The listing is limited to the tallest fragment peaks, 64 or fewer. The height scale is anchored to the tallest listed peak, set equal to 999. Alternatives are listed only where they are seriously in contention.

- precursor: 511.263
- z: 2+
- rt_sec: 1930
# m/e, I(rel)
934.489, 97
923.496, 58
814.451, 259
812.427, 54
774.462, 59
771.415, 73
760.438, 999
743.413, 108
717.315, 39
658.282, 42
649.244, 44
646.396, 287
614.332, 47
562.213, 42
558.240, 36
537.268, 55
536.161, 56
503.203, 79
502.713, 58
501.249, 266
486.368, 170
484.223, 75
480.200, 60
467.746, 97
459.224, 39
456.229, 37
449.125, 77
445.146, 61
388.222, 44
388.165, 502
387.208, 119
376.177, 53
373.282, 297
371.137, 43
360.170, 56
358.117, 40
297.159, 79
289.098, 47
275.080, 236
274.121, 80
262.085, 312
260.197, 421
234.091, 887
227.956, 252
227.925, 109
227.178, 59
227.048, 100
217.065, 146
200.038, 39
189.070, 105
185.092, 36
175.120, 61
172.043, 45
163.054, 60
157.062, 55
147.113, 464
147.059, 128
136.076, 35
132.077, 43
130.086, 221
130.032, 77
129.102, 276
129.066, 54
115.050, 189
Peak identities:
mz,ion
147.113,y1
260.197,y2
373.282,y3
486.368,y4
646.396,y5
760.438,y6
934.489,y7
467.746,y7++
262.085,b2
536.161,b4
649.244,b5
129.102,y1-H2O
130.086,y1-NH3
743.413,y6-NH3
358.117,b3-H2O
234.091,a2
227.178,LL internal
274.121,C[Carbamidomethyl]L internal
275.080,NC[Carbamidomethyl] internal
289.098,C[Propionamide]N internal
387.208,C[Carbamidomethyl]LL internal
388.165,NC[Carbamidomethyl]L internal
449.125,C[Propionamide]NC[Carbamidomethyl] internal
501.249,NC[Carbamidomethyl]LL internal
562.213,C[Propionamide]NC[Carbamidomethyl]L internal
Best hit: SC[Propionamide]NC[Carbamidomethyl]LLLK (90%)
Modified residues: propionamide on C2 and carbamidomethylation on C4; Species: Mus musculus; Neutral mass: 1020.511 Da; Order taken from the database: none

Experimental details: Species in the dataset: Mus musculus and Heterocephalus glaber. Experimental condition: extract: in-gel tryptic digest. Protein cleavage by trypsin. Mass spectrometer: Orbitrap Exploris 480. Fragmentation method: HCD.